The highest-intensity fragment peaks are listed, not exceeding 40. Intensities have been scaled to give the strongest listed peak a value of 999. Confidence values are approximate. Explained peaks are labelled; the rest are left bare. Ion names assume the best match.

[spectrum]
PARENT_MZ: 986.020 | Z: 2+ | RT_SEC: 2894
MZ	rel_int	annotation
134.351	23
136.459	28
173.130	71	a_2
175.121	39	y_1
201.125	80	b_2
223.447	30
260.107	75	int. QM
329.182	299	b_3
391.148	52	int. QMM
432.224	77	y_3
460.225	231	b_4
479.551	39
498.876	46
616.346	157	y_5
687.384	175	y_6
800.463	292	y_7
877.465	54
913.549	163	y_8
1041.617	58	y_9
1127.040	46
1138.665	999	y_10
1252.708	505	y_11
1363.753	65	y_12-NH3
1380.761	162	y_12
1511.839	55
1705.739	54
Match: TVQMMQNPQILAALQER, high
Mods: none
Calculated monoisotopic mass: 1970.0078 Da
Matched intensity: 90%
Bonds covered: 13 of 16
Source protein: Nucleosome assembly protein 1-like 1 (NAP1L1, P55209)
Location: 39-55
Organism: Homo sapiens
Order not shown by the fragments: T1-V2, A13-L14, Q15-E16

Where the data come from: The sample under study is from Homo sapiens. Method used for fragmentation: HCD.